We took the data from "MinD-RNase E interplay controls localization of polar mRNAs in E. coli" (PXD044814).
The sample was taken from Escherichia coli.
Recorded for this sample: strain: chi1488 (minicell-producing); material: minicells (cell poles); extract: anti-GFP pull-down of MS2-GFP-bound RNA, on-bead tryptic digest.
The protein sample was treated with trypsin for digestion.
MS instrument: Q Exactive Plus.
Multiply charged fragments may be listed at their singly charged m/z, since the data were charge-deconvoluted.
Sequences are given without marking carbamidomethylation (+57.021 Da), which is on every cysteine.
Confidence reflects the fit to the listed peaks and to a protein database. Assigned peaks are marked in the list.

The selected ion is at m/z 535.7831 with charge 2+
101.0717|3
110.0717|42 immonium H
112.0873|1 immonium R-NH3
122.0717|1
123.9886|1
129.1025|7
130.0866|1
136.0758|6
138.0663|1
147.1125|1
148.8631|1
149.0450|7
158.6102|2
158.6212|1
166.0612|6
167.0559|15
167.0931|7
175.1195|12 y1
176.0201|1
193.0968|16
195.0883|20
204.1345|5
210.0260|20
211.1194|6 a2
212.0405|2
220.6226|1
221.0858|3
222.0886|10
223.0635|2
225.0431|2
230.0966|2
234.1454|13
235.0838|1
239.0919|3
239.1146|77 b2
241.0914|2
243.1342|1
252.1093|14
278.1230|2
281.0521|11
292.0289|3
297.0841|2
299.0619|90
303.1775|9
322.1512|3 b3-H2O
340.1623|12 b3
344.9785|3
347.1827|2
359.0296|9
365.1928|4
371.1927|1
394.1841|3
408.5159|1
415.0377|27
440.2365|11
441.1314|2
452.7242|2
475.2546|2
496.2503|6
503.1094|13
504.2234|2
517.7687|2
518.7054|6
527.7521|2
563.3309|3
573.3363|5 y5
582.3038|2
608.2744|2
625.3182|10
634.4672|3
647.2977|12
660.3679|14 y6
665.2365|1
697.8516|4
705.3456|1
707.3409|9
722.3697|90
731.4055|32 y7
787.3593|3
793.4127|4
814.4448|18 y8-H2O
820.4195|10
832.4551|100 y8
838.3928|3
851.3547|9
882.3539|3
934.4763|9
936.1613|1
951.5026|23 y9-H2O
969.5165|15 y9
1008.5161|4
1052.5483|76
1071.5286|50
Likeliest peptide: THTASGLVER
Conf.: very high
Modifications: none | Formula: C44H75N15O16 | Precursor error: +0.0 ppm | Explained intensity: 34% | Bonds covered: 6 of 9 | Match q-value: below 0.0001 | From protein: Oligoribonuclease (orn, Q8XDP0) | Residues: 65-74 | Taxon: Escherichia coli | Precursor neutral mass: 1069.552 Da | Residues the ladder does not order: G6-E9